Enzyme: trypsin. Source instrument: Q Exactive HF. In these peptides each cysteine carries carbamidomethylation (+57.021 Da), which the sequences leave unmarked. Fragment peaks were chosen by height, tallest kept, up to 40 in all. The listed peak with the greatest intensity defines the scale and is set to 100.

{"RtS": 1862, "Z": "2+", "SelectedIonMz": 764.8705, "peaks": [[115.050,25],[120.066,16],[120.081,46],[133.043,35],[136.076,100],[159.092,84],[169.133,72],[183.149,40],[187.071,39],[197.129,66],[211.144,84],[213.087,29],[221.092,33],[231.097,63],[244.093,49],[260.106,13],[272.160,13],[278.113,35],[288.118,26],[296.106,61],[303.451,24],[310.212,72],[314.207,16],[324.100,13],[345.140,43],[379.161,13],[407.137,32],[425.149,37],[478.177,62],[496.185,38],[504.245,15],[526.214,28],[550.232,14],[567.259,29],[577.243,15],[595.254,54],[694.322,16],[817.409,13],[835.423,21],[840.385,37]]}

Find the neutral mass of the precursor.
The expression (m/z − 1.00728) × 2 evaluates to 1527.726 Da.

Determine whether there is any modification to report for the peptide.
No, nothing to report.

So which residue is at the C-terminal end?
T (threonine).

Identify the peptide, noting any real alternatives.
CYTAVVPLVYGGET, very high

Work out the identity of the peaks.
{"internal GG": 115.05, "y(1)": 120.07, "a(1)": 133.04, "imm. Y": 136.08, "internal VP-CO": 169.13, "internal PL-CO": 183.15, "internal GE": 187.07, "internal VP": 197.13, "internal PL": 211.14, "internal YG": 221.09, "y(2)-H2O": 231.10, "internal GGE": 244.09, "internal TAV": 272.16, "internal YGG": 278.11, "y(3)-H2O": 288.12, "a(2)": 296.11, "internal VPL": 310.21, "b(2)": 324.10, "y(4)-H2O": 345.14, "b(3)-H2O": 407.14, "b(3)": 425.15, "b(4)-H2O": 478.18, "b(4)": 496.19, "y(5)": 526.21, "a(5)": 567.26, "b(5)-H2O": 577.24, "b(5)": 595.25, "b(6)": 694.32, "y(8)-H2O": 817.41, "y(8)": 835.42}

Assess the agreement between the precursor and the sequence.
Compared with the calculated m/z (764.8712), the error amounts to -1.0 ppm.

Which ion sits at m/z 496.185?
m/z 496.185 is b(4): the first 4 residues (CYTA), charge 1+.